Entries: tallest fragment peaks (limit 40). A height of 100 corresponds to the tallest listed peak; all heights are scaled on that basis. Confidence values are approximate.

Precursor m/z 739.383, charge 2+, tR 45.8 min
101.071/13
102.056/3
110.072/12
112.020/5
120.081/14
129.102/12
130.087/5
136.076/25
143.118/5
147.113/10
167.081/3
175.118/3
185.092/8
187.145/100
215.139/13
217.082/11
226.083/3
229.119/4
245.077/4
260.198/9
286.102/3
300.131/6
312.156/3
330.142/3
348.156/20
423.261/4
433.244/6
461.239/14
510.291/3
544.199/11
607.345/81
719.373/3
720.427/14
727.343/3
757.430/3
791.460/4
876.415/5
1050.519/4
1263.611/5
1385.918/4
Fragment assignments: 102.056 Imm-E | 129.102 y1-H2O | 130.087 y1-NH3 | 136.076 Imm-Y | 147.113 y1 | 167.081 internal-PS-H2O | 185.092 internal-PS | 187.145 a2 | 215.139 b2 | 217.082 internal-DE-CO | 229.119 internal-LD | 245.077 internal-DE | 260.198 y2 | 300.131 internal-NNA | 312.156 b3-H2O | 330.142 internal-PSY-H2O | 348.156 internal-PSY | 423.261 y3 | 461.239 internal-LPSY | 510.291 y4 | 607.345 y5 | 720.427 y6 | 791.460 y7 | 1263.611 y11
Matches:
1) TLDENNALPSYLK: near certain
PTMs: none
Calculated monoisotopic mass: 1476.7460 Da
Share of listed intensity explained: 79%
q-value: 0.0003
From protein: Dentilisin component prtP like protein (prtP, S6A8U2)
Stretches of unproven order: T1-L2, D3-N6

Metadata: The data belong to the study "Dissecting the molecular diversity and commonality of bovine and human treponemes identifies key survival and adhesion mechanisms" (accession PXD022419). Recorded for this sample: organism: Treponema pedis; material: cell pellet. Cleavage enzyme: trypsin. The experiment used Q Exactive as its mass spectrometer.